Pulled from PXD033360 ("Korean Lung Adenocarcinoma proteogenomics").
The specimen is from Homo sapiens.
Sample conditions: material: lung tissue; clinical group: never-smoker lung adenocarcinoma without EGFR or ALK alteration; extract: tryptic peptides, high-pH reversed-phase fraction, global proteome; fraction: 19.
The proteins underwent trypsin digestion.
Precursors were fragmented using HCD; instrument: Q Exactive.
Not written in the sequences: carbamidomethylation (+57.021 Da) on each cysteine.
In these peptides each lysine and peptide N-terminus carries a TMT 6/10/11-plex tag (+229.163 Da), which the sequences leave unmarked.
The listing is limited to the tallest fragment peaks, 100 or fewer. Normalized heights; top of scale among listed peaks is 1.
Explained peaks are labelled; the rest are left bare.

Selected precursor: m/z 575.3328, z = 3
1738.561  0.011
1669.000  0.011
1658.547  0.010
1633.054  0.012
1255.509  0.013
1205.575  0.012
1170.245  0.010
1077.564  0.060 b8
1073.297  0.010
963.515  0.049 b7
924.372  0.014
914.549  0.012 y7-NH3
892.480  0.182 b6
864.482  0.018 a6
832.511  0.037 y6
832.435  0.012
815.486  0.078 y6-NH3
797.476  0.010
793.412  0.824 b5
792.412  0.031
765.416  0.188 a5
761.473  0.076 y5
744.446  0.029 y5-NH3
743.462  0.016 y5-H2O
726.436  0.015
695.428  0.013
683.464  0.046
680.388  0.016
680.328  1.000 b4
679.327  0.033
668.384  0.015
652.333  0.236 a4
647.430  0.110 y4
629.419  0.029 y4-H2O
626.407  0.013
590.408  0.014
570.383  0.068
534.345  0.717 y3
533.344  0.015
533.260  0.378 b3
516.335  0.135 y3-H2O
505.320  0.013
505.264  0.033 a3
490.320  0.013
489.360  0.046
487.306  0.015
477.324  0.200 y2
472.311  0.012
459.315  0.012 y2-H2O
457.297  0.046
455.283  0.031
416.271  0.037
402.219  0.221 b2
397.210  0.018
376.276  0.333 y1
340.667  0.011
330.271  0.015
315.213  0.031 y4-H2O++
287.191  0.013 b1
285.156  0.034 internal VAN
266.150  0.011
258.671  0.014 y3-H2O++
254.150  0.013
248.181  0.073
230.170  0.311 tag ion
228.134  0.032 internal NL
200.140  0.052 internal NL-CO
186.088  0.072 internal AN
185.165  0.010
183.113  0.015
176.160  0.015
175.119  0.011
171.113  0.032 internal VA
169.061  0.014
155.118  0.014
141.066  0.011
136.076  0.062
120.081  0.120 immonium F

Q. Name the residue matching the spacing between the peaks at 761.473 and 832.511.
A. Peak-to-peak difference 71.038; matches alanine (A), residue mass 71.037.

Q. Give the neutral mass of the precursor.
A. By the relation M = (m/z − 1.00728) × 3, M is 1722.977 Da.

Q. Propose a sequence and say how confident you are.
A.
1. GDMFLVANLGTK (secure, 99%)

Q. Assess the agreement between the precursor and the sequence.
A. The calculated m/z equals 575.3321; accordingly, the error equals +1.2 ppm.